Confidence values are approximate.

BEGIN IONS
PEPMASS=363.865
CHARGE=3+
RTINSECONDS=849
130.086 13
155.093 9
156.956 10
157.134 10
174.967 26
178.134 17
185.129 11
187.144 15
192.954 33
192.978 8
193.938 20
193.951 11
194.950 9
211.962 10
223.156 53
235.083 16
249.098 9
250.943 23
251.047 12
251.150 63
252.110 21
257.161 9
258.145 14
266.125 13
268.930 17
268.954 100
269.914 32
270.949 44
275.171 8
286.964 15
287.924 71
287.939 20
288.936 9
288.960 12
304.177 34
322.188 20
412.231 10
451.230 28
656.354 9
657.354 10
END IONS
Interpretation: HLAELNHQK
ID confidence: 99%
Chemical formula: C47H76N16O14
Calculated mass: 1088.5727 Da
Matched intensity: 29%
Bonds covered: 5 of 8
Source protein: Prosaposin (PSAP, F6YQM5)
Measured neutral mass: 1088.573 Da
Order not fixed by the main ion series: H1-L2, L5-N6, Q8-K9
Peak labels: 130.09 (y1-NH3), 223.16 (a2), 251.15 (b2), 257.16 (y2-H2O), 258.15 (y2-NH3), 275.17 (y2), 304.18 (b3-H2O), 322.19 (b3), 412.23 (y3), 451.23 (b4)

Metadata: Material from Equus caballus was analysed. Recorded for this sample: material: synovial fluid; health: osteochondrosis; extract: ProteoMiner low-abundance protein enrichment, on-bead tryptic digest. Protease for the digest: trypsin. These spectra were measured on Q Exactive.